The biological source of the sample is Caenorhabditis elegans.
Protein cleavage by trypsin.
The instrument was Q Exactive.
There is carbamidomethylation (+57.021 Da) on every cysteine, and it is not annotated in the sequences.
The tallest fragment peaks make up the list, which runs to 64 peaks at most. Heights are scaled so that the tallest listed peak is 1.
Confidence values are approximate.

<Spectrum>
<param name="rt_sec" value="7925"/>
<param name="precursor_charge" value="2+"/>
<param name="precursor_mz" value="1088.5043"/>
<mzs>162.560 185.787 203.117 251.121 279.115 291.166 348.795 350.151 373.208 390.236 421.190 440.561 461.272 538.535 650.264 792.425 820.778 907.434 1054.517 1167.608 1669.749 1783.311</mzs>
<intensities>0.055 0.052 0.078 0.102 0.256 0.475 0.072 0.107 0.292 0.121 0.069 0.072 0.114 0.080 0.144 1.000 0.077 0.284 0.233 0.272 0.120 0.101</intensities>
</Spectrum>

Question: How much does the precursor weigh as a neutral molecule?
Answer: The m/z less the proton mass (1.00728), all multiplied by 2, is 2174.994 Da.

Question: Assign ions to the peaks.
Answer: y3 +SGK (291.166), y4 +V (390.236), y5 +A (461.272), y8 +PSF (792.425), y10 +FD (1054.517), y11 +L (1167.608), b2 +FM (279.115), b3 +A (350.151), b4 +A (421.190), y4-NH3 (373.208), a2 (251.121)

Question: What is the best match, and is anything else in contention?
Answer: {"FMAASSQDGNLFDPSFAVSGK": "high, 99%"}

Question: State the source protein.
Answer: Uncharacterized helicase C28H8.3 (C28H8.3, Q09475), residues 1569 to 1589.

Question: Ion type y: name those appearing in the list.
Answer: y3, y4, y5, y8, y10 and y11.

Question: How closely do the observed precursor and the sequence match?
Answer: The m/z should be 1088.5044 in theory, so the error is -0.1 ppm.